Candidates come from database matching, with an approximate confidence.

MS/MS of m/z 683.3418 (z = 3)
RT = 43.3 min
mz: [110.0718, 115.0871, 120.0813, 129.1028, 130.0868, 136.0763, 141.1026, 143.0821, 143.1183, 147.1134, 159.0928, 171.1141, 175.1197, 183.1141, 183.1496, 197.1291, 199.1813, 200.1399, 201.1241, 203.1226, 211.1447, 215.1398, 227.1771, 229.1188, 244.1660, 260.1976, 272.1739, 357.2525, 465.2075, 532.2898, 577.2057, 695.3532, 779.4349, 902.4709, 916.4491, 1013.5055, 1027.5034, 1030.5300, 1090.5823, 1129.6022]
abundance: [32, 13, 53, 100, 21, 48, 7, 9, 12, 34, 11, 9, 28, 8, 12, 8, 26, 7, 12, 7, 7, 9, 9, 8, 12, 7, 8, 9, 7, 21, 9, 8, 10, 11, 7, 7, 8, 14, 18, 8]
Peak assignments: 175.1197 -> y1 +R; 272.1739 -> y2 +P; 532.2898 -> y4 +PY; 695.3532 -> y5 +Y; 902.4709 -> y16++; 136.0763 -> Y immonium
Hits: {"EDLARPVLGGSEEYPYPR": "good"}
PTMs: none
Molecular formula: C91H138N24O30
Calculated monoisotopic mass: 2047.0011 Da
Error: +1.2 ppm
Share of listed intensity explained: 19%
Taxon: Triticum aestivum
Precursor neutral mass: 2047.004 Da
Order not fixed by the main ion series: E1-D2, L3-E13, P15-Y16

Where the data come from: The proteins had been digested by trypsin. The data were collected using HCD fragmentation.